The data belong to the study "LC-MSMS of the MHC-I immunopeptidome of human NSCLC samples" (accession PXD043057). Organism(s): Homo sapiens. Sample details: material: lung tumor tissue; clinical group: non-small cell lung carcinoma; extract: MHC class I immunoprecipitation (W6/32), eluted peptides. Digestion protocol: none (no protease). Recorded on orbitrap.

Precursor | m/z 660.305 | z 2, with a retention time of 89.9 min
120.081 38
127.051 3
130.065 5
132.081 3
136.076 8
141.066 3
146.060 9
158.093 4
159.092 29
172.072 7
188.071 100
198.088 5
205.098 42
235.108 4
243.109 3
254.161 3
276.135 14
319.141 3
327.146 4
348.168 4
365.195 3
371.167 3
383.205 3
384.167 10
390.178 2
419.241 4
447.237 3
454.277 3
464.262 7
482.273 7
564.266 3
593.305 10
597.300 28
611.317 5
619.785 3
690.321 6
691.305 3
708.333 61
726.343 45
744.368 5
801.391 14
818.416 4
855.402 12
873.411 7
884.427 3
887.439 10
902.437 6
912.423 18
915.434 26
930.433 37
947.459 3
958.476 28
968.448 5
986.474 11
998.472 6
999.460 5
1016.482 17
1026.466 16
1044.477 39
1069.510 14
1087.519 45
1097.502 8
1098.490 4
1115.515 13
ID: EPRVEDFGNAW
Posterior probability: 0.99
Calculated mass: 1318.5942 Da | Backbone bonds with an ion: 8 of 10 | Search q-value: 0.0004 | Species: Homo sapiens | Precursor neutral mass: 1318.595 Da | Stretches of unproven order: E1-R3
Peaks accounted for:
708.333  b6-H2O
726.343  b6
1087.519  a10
205.098  y1
1044.477  b9
120.081  Imm-F
930.433  b8
159.092  Imm-W
597.300  int(PRVED)
912.423  b8-H2O
1016.482  a9
1026.466  b9-H2O
276.135  y2
1115.515  b10
855.402  b7-H2O
593.305  b5-H2O
1097.502  b10-H2O
482.273  b4
172.072  int(GN)
464.262  b4-H2O
873.411  b7
902.437  a8
611.317  b5
744.368  int(PRVEDF)
1098.490  b10-NH3
365.195  b3-H2O
454.277  a4
319.141  int(FGN)
243.109  int(GNA)
383.205  b3
254.161  int(PR)
390.178  y3